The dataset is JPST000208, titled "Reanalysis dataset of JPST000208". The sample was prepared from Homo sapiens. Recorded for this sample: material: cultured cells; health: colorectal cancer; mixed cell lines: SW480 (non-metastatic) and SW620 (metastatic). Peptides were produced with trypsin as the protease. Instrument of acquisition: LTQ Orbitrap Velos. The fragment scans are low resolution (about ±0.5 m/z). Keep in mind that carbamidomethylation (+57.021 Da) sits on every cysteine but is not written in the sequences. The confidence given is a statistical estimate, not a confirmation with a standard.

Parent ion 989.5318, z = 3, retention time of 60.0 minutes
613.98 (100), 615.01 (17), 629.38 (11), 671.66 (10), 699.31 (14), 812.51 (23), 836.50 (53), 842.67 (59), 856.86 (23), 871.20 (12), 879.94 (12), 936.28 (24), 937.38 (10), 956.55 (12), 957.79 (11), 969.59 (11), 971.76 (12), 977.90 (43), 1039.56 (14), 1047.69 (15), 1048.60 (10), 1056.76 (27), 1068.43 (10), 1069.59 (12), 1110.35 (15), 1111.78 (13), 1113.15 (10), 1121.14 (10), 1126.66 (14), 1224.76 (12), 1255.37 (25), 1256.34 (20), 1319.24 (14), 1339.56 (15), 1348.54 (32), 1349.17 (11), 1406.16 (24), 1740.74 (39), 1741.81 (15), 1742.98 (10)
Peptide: ALKEQREEAAEVASLDVANIISGSGRPR [0.90]
Mods: none; Monoisotopic mass: 2965.5581 Da; Intensity explained: 50%; Backbone bonds with an ion: 9 of 27; From protein: HIRA-interacting protein 3 (HIRIP3, Q9BW71); Protein positions: 479-506; Species: Homo sapiens; Precursor neutral mass: 2965.574 Da; Order taken from the database: A1-E4, Q5-R6, E7-A10, V12-L15, V17-I20, I21-S22, G23-R26, P27-R28
Assigned peaks:
613.98 → y12²⁺ or b17³⁺
842.67 → y24³⁺
1740.74 → b16
1348.54 → b26²⁺
1056.76 → y21²⁺ or y10
812.51 → y8-NH3
856.86 → y17²⁺
1741.81 → b16 isotope
1047.69 → y21-H2O²⁺
1126.66 → b10
1039.56 → y10-NH3
871.20 → b16²⁺
1069.59 → b20²⁺
629.38 → y6
1121.14 → y22²⁺
671.66 → y13²⁺